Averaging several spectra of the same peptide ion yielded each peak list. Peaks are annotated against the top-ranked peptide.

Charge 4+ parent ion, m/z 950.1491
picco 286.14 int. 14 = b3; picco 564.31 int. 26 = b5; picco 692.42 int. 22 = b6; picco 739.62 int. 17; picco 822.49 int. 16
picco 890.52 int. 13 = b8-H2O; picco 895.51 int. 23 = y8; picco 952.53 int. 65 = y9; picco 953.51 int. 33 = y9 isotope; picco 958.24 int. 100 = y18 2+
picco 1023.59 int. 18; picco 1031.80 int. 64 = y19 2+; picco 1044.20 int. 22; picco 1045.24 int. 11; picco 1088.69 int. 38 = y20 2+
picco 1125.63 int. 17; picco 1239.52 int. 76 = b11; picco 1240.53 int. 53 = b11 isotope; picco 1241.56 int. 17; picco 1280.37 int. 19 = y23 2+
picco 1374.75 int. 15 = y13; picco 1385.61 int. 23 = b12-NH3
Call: TPSYDQESTDDYYGNFNSSHDTLAHGSSTTAWDK
Confidence in the match: 90%
PTMs: none
Monoisotopic mass: 3796.5674 Da
Intensity explained: 83%
Cleavages seen: 10 of 33
Residues the ladder does not order: T1-S3, Y4-D5, E7-D11, Y12-G14, N17-D21, T22-H25, S27-K34

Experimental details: This one is from Zea mays. Fragmentation by HCD. Fragment m/z values are accurate only to about 0.5.